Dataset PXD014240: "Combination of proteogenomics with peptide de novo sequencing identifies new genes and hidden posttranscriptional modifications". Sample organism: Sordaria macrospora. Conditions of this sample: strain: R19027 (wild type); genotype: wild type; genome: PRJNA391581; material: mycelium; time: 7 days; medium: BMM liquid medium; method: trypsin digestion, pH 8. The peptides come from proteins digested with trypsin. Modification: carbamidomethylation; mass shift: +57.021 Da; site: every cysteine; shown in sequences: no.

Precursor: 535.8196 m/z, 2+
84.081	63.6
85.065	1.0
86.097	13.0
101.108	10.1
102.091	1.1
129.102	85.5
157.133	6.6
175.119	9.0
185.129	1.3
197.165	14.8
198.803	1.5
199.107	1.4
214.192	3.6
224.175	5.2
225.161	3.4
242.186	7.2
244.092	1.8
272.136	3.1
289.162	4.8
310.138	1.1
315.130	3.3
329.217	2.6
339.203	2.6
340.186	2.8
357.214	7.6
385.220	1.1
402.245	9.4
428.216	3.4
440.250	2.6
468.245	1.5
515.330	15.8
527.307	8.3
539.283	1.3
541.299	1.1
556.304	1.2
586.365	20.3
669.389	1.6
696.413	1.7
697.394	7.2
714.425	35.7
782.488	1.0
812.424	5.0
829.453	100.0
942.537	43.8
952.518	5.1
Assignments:
ion	m/z
immonium K-17	84.081
immonium L/I	86.097
a1	101.108
AL-28 internal	157.133
y1	175.119
AL internal	185.129
a2	214.192
b2-18	224.175
b2-17	225.161
b2	242.186
DQ internal	244.092
y2-17	272.136
y2	289.162
DQA internal	315.130
a3	329.217
b3-18	339.203
b3-17	340.186
b3	357.214
y3-17	385.220
y3	402.245
IDQA internal	428.216
b8-17^2+	440.250
b4-17	468.245
y4	515.330
prec-17^2+	527.307
b5-17	539.283
b5	556.304
y5	586.365
b6	669.389
y6-17	697.394
y6	714.425
y7-17	812.424
y7	829.453
y8	942.537
Peptide candidates: {"KIDQALLNR": "99%"}
PTMs: none
Chemical formula: C46H83N15O14
Intensity explained: 78%
Cleavages seen: 8 of 8
Taxon: Sordaria macrospora
Measured neutral mass: 1069.625 Da
Order taken from the database: none